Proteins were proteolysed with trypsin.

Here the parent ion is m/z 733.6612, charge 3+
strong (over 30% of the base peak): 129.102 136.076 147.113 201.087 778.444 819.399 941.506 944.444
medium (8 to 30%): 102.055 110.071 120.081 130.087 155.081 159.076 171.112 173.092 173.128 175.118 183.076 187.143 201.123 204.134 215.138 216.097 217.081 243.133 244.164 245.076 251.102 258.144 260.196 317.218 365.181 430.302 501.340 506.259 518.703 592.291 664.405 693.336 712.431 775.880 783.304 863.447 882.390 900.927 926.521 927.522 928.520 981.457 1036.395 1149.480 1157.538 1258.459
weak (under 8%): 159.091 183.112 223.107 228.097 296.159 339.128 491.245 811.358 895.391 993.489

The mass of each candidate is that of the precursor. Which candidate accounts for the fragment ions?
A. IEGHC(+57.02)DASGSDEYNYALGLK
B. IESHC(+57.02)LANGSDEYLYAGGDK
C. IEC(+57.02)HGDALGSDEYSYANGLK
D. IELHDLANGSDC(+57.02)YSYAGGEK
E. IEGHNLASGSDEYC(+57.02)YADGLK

The peptide is IEGHC(+57.02)DASGSDEYNYALGLK (A). Matched fragment ions of the b and y series: 11 for A, 2 for B, 5 for C, 2 for D and 4 for E.

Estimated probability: 99%
Peak annotations: {"imm. Y": 136.076, "y1-H2O+": 129.102, "y7+": 778.444, "y1+": 147.113, "y8+": 941.506, "y3+": 317.218, "y4+": 430.302, "y6+": 664.405, "y1-NH3+": 130.087, "y5+": 501.340, "a2+": 215.138, "b2+": 243.133, "b7+": 783.304, "imm. E": 102.055, "imm. H": 110.071, "ASG internal": 216.097, "b12+": 1258.459, "y2+": 260.196}